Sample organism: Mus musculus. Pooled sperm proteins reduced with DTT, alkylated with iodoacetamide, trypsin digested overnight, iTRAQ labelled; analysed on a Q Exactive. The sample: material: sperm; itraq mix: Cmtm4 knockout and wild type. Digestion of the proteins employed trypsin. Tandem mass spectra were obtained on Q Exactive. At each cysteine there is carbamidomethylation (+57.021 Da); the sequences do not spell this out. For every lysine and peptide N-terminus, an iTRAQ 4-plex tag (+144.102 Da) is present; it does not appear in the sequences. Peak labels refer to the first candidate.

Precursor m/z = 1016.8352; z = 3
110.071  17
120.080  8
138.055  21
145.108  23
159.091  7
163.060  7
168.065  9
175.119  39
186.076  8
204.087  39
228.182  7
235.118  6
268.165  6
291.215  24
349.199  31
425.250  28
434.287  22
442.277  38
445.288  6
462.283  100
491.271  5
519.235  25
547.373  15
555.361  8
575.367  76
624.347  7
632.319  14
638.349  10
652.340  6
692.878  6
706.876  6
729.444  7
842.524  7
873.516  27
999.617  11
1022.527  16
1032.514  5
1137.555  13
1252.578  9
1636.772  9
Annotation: y1 175.12, y5 652.34, y8 1022.53, y9 1137.56, y10 1252.58, y13 1636.77, b3 519.24, b4 632.32, b8^2+ 638.35, b9^2+ 706.88, imm. H 110.07, imm. F 120.08, imm. W 159.09, intact tag 145.11
Candidates, best first:
#1 VCDLLKEEHPTWDDEQLFQTTR [90%]
Modifications: only the fixed ones
Precursor error: -2.1 ppm
Share of listed intensity explained: 28%
Backbone bonds with an ion: 9 of 21
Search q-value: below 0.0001
Source protein: Prostaglandin G/H synthase 1 (Ptgs1, P22437)
Organism: Mus musculus
Neutral mass: 3047.484 Da
Stretches of unproven order: V1-D3, L5-E8, P10-W12, E15-L17, F18-T21